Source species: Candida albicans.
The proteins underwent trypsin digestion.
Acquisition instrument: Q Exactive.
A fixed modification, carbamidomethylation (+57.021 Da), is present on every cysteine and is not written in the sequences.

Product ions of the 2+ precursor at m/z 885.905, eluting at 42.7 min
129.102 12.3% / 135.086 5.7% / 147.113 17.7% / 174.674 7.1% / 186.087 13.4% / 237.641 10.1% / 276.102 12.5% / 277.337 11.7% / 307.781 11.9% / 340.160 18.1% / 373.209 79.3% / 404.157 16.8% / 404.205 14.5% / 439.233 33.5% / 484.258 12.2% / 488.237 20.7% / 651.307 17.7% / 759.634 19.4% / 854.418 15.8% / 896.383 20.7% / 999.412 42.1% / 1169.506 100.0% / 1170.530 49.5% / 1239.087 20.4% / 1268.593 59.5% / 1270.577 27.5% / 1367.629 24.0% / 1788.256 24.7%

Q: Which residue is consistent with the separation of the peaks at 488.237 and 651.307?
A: The step is 163.070; tyrosine (Y) has residue mass 163.063 and matches it.

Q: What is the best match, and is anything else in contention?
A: GAGAM(ox)VVGICSTYDPEK
Assignment confidence: 99%
Alternative assignments: none in contention

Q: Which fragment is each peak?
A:
129.102 y1-H2O
147.113 y1
186.087 b3
276.102 int. GAM(ox)
340.160 b5-CH4SO
373.209 y3
404.157 b5
439.233 b6-CH4SO
488.237 y4
651.307 y5
999.412 y8
1169.506 y10
1268.593 y11
1367.629 y12

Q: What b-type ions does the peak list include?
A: b3 and b5.